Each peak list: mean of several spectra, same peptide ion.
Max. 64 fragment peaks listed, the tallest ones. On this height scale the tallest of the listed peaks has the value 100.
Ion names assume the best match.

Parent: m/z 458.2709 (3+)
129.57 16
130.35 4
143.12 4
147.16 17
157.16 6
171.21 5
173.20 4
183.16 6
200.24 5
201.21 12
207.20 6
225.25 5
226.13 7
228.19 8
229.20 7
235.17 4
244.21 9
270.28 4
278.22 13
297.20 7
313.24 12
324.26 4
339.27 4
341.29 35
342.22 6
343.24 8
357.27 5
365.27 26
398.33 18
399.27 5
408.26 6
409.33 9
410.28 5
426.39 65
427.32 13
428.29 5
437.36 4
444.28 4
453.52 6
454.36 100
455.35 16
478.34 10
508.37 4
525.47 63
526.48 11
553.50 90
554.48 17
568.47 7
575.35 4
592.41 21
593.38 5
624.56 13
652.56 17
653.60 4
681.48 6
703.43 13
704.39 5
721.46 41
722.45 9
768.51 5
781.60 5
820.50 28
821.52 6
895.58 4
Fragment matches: 147.16: y1; 278.22: y2; 365.27: y3; 183.16: y3(2+); 478.34: y4; 592.41: y5; 721.46: y6; 820.50: y7; 270.28: b2; 341.29: b3; 171.21: b3(2+); 454.36: b4; 553.50: b5; 652.56: b6; 781.60: b7; 895.58: b8; 575.35: y5-NH3; 703.43: y6-H2O; 324.26: b3-NH3; 437.36: b4-NH3; 313.24: a3; 426.39: a4; 525.47: a5; 455.35: b4 M+1; 554.48: b5 M+1; 593.38: y5 M+1; 653.60: b6 M+1; 722.45: y6 M+1; 821.52: y7 M+1
Best hit: RLAIVVENLSMK [0.99]
PTMs: none | Theoretical neutral mass: 1371.7908 Da | Share of listed intensity explained: 72% | Order taken from the database: R1-L2

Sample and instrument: In terms of species, the sample is from Zea mays. Ion dissociation was performed by HCD. The fragment scans are low resolution (about ±0.5 m/z).